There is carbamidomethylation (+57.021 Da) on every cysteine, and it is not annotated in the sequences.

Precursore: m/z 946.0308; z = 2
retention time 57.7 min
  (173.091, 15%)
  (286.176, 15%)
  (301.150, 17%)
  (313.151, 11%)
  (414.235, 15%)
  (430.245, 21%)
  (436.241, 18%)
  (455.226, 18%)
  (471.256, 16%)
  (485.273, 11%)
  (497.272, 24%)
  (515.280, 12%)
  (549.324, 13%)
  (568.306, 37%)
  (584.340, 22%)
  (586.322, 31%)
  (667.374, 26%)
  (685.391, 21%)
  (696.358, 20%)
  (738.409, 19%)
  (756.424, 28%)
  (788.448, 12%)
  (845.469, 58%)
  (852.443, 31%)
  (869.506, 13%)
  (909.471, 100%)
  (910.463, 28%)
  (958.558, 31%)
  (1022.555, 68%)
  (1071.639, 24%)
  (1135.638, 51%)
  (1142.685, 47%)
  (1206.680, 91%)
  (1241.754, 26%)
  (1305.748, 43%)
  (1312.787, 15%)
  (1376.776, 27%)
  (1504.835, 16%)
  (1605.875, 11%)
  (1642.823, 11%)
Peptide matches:
1. TALTGAAVAILGGVM(ox)LSTTK (confident, 99%)
Mods: oxidation on M15
Chemical formula: C82H147N21O27S
Backbone bonds with an ion: 13 of 19
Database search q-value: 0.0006
Observed mass: 1890.047 Da
Marked peaks: 436.241 = y4 | 549.324 = y5 | 696.358 = y6 | 852.443 = y8 | 909.471 = y9 | 1022.555 = y10 | 1135.638 = y11 | 1206.680 = y12 | 1305.748 = y13 | 1376.776 = y14 | 1504.835 = y16 | 1605.875 = y17 | 173.091 = b2 | 286.176 = b3 | 515.280 = b6 | 586.322 = b7 | 685.391 = b8 | 756.424 = b9 | 869.506 = b10 | 788.448 = y8-CH4SO | 845.469 = y9-CH4SO | 958.558 = y10-CH4SO | 1071.639 = y11-CH4SO | 1312.787 = y14-CH4SO | 497.272 = b6-H2O | 568.306 = b7-H2O | 667.374 = b8-H2O | 738.409 = b9-H2O | 301.150 = internal TGAA

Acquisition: The study's record names Anaerostipes caccae and Pseudoramibacter alactolyticus. Sample conditions: material: cells; time: mid-exponential phase. The peptides come from proteins digested with trypsin. The spectra come from Q Exactive, and fragmentation was by HCD.